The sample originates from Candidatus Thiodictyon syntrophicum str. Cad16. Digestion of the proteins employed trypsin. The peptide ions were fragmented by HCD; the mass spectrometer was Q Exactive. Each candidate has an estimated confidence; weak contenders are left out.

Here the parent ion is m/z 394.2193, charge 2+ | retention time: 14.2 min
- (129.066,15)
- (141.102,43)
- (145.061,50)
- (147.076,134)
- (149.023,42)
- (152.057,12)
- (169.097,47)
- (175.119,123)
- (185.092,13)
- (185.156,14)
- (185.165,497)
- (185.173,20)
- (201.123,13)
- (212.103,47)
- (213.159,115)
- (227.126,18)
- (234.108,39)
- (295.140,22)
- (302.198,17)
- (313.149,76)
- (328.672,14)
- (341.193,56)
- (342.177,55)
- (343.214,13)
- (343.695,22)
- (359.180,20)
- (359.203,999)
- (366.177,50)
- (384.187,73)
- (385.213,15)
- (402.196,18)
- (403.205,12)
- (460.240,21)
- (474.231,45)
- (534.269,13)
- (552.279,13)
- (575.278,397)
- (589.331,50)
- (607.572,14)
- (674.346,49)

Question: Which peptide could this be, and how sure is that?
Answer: LVTDPSR
Certainty: near certain, 99%
Could also be: -

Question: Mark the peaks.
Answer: [(359.203, "y3"), (185.165, "a2"), (575.278, "y5"), (175.119, "y1"), (213.159, "b2"), (341.193, "y3-H2O"), (342.177, "y3-NH3"), (674.346, "y6"), (474.231, "y4"), (385.213, "precursor-H2O 2+"), (328.672, "y6-H2O 2+"), (201.123, "int(VT)"), (185.092, "int(PS)")]

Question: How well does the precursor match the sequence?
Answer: With a calculated m/z of 394.2191, the error comes to +0.6 ppm.